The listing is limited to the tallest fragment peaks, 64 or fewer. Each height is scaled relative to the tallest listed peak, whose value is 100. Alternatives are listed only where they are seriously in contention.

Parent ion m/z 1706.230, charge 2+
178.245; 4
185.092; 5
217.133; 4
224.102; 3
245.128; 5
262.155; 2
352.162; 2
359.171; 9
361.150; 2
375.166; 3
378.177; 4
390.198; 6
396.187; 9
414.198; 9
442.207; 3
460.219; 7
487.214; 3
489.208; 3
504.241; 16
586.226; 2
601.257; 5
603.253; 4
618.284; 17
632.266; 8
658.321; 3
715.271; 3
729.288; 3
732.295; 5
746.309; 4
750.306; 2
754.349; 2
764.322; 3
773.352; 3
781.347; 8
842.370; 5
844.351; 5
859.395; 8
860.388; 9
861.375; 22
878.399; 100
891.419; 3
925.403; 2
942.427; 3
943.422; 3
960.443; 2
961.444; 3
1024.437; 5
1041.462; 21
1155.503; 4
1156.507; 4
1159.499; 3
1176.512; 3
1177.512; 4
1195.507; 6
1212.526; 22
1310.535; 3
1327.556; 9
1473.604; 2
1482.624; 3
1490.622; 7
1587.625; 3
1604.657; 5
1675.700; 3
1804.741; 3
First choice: AGTTTPFNTGDNLTTDEANYDGNYPYNNNEK
Certainty: secure
Explained intensity: 80% | Backbone bonds with an ion: 15 of 30 | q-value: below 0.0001 | Observed mass: 3410.445 Da | Stretches of unproven order: A1-T9, G10-N12, L13-D16, N29-K31
Peak identities:
internal PF-CO	217.133
internal PF	245.128
internal PFN	359.171
internal NYP	375.166
y3	390.198
b5-H2O	414.198
internal TPFN	460.219
y4-NH3	487.214
internal PYNN	489.208
y4	504.241
y5-NH3	601.257
internal PYNNN	603.253
y5	618.284
internal PFNTGD	632.266
b7-H2O	658.321
internal PYNNNE	732.295
y6-NH3	764.322
b8-NH3	773.352
y6	781.347
y7-H2O	860.388
y7-NH3	861.375
y7	878.399
b9	891.419
y8-NH3	1024.437
y8	1041.462
y9	1155.503
y9 isotope	1156.507
b12-H2O	1159.499
b12	1177.512
y10-NH3	1195.507
y10	1212.526
y11-NH3	1310.535
y11	1327.556
y12-NH3	1473.604
y12	1490.622
y13-NH3	1587.625
y13	1604.657
y14	1675.700
y15	1804.741

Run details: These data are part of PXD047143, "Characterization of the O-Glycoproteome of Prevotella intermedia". The sample comes from Prevotella intermedia ATCC 25611 = DSM 20706. The sample: strain: ATCC 25611. Enzyme: trypsin. What were the spectra measured on? Orbitrap Fusion Lumos.